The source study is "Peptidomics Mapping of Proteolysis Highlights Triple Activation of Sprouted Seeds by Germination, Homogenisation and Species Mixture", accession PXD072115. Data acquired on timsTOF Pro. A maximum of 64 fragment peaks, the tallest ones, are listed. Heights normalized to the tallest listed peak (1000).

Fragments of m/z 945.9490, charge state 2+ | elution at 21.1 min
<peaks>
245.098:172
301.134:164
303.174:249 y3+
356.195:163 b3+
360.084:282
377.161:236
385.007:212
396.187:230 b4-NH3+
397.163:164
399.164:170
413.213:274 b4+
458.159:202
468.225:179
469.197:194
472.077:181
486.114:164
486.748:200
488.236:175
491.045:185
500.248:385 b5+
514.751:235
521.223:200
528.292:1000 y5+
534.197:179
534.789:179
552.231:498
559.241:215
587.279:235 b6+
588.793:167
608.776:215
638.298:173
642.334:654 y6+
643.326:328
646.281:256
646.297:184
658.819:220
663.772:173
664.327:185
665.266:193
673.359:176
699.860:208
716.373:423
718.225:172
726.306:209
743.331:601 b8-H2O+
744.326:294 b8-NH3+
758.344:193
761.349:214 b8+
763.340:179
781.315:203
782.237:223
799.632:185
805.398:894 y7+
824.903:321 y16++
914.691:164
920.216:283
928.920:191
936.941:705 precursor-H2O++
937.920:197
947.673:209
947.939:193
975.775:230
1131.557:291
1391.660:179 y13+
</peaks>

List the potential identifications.
QNIGSSSSPDIYNPQAGR
ID confidence: 99%

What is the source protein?
Legumin (leg3, Q9SMJ4, Cicer arietinum), residues 324 to 341; number of other genes with the same peptide: 1.